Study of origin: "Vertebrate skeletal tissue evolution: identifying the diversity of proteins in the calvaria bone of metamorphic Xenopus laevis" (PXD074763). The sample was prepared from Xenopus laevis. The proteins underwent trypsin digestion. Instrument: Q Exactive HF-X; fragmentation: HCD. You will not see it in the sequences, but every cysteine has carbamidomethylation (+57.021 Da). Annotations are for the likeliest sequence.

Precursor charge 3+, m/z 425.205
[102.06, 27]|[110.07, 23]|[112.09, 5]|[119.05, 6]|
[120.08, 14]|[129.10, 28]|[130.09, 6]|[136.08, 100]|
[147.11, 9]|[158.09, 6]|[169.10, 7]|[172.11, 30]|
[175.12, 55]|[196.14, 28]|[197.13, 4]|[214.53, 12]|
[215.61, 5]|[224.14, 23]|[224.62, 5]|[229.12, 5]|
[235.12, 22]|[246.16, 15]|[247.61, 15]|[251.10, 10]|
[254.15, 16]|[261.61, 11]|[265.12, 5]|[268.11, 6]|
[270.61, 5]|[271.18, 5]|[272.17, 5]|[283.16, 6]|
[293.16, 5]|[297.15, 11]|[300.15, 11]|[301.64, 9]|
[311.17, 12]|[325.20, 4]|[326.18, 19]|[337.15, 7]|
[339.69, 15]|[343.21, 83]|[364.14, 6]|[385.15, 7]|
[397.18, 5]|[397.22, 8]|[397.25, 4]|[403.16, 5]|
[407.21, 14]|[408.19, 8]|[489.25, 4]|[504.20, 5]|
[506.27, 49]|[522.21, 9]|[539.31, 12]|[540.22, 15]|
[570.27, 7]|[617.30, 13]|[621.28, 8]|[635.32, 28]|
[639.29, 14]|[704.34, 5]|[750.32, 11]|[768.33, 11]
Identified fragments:
immonium E	102.06
immonium H	110.07
immonium R-17	112.09
immonium Y	136.08
y1-17	158.09
internal PA	169.10
y3(2+)	172.11
y1	175.12
internal VE	229.12
b2	235.12
y2	246.16
b5-18(2+)	261.61
b5(2+)	270.61
y3-18	325.20
y3-17	326.18
y3	343.21
b3-18	364.14
internal PM(+15.99)GT	403.16
y4-17	489.25
y4	506.27
b5-18	522.21
b5	540.22
y5-18	617.30
b6-18	621.28
y5	635.32
b6	639.29
b7-64	704.34
b7-18	750.32
b7	768.33
Sequences that fit:
1) HPM(+15.99)GTVEYPAR, 99%
Elemental formula: C55H84N16O17S
Matched intensity: 63%
Bonds covered: 7 of 10
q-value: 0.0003
Order not shown by the fragments: H1-P2, M3-T5